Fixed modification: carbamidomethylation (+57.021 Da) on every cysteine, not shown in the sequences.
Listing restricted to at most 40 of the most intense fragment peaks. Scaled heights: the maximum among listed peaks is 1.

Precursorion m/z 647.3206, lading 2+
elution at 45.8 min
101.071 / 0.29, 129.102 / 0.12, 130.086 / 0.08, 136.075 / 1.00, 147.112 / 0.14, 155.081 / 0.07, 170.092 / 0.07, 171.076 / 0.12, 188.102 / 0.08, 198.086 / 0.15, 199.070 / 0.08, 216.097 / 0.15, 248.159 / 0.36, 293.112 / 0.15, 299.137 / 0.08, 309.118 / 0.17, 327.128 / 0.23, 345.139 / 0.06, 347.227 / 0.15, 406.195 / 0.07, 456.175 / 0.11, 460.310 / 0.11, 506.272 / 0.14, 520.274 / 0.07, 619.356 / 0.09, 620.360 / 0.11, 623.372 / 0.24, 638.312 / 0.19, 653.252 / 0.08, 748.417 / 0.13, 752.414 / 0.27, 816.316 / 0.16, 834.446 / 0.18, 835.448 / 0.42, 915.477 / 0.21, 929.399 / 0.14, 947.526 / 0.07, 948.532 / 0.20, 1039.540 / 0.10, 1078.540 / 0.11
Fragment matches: a1 = 101.071 | y1-H2O = 129.102 | y1-NH3 = 130.086 | immonium Y = 136.075 | y1 = 147.112 | a2 = 188.102 | b2-H2O = 198.086 | b2-NH3 = 199.070 | b2 = 216.097 | y2 = 248.159 | YE internal = 293.112 | y3 = 347.227 | EYL internal = 406.195 | YYE internal = 456.175 | y4 = 460.310 | y5 = 623.372 | precursor-H2O++ = 638.312 | b5-H2O = 653.252 | y6 = 752.414 | b6-H2O = 816.316 | y7 = 915.477 | b7-H2O = 929.399 | y8 = 1078.540
Call: QSYYEYLVTK (99%)
Formula: C61H88N12O19
Precursor mass error: -1.7 ppm
Intensity explained: 66%
Bond coverage: 8 of 9
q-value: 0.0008
Neutral mass: 1292.627 Da
Order not fixed by the main ion series: Q1-S2
Looks chimeric with: ESQLSQISMLR (2+), giving b3 = 345.139 | y4 = 506.272 | y5 = 619.356 | y7 = 834.446 | y8 = 947.526

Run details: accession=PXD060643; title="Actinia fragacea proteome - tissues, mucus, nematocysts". Sample from Actinia fragacea. Cleaved with trypsin. Spectra were recorded on Q Exactive HF using HCD fragmentation.